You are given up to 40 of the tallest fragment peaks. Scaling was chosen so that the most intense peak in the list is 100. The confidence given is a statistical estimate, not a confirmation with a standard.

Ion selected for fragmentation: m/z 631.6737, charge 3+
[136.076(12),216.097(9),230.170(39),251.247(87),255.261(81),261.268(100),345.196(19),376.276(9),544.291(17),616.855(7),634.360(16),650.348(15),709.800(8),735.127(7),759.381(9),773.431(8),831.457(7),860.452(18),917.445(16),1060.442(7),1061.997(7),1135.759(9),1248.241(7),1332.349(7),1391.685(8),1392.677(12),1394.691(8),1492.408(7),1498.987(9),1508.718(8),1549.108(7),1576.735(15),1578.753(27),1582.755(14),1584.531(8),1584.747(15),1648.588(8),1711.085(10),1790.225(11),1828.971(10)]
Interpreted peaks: 230.17 [intact tag] | 345.20 [b1] | 544.29 [b4] | 917.45 [b9] | 634.36 [y3] | 759.38 [b7] | 376.28 [y1] | 773.43 [y4-NH3]
Top hit: [+229.1629]-DAGASAGTGVSREEK[+229.1629]
Estimated probability: 90%
Modified residues: a TMT 6/10/11-plex tag on the N-terminus and a TMT 6/10/11-plex tag on K15
Calculated monoisotopic mass: 1892.0005 Da
Precursor error: -0.7 ppm
Intensity explained: 19%
Bonds covered: 6 of 14
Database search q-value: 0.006
Source protein: Dynein heavy chain, axonemal (MGAL_10B018576, A0A8B6FGA8)
Neutral mass: 1891.999 Da
Stretches of unproven order: A2-A4, S5-G7, T8-G9, V10-R12

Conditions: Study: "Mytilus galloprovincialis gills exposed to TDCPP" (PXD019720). This sample is of Mytilus galloprovincialis origin. Recorded for this sample: run type: fraction series; material: gills; mixed conditions: control, solvent control (acetone) and TDCPP 10 µg/L at 7 and 28 days; extract: high pH reversed-phase peptide fraction; fraction: fraction 2. The proteins had been digested by trypsin. Acquisition was done on LTQ Orbitrap Elite.